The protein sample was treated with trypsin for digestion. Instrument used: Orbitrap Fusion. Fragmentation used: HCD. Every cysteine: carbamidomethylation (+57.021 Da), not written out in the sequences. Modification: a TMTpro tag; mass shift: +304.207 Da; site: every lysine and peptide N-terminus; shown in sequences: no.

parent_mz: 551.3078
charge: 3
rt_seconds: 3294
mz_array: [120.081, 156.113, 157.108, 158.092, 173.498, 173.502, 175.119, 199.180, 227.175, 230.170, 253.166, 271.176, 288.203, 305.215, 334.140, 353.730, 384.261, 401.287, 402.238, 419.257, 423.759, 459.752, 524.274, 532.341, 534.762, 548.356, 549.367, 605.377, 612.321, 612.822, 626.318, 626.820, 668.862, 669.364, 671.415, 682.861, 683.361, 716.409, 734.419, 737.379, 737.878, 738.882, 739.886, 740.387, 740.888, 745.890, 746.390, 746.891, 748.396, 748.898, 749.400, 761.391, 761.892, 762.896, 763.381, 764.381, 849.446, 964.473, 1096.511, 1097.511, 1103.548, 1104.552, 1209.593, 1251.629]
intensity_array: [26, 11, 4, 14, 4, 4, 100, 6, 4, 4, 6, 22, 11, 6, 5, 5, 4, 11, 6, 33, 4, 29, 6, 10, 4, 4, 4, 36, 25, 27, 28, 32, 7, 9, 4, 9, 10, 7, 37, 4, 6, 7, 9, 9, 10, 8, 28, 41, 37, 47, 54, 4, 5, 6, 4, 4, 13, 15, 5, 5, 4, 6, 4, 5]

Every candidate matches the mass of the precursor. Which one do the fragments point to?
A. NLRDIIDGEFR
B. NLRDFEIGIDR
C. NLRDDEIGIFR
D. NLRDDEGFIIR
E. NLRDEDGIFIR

Chosen: D (NLRDDEGFIIR). A count of matched b and y ions gives 6 for A, 6 for B, 10 for C, 17 for D and 12 for E.

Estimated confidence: 0.99
Marked peaks:
m/z 120.081: immonium F
m/z 157.108: y(1)-H2O
m/z 158.092: y(1)-NH3
m/z 175.119: y(1)
m/z 199.180: internal II-CO
m/z 227.175: internal II
m/z 271.176: y(2)-NH3
m/z 288.203: y(2)
m/z 305.215: cleaved tag
m/z 334.140: internal EGF
m/z 384.261: y(3)-NH3
m/z 401.287: y(3)
m/z 402.238: b(4)++
m/z 419.257: b(1)
m/z 459.752: b(5)++
m/z 524.274: b(6)++
m/z 532.341: b(2)
m/z 548.356: y(4)
m/z 605.377: y(5)
m/z 626.318: b(8)++
m/z 626.820: b(8)++ iso1
m/z 671.415: b(3)-NH3
m/z 682.861: b(9)++
m/z 683.361: b(9)++ iso1
m/z 716.409: y(6)-H2O
m/z 734.419: y(6)
m/z 849.446: y(7)
m/z 964.473: y(8)
m/z 1103.548: y(9)-NH3
m/z 1104.552: b(7)
m/z 1251.629: b(8)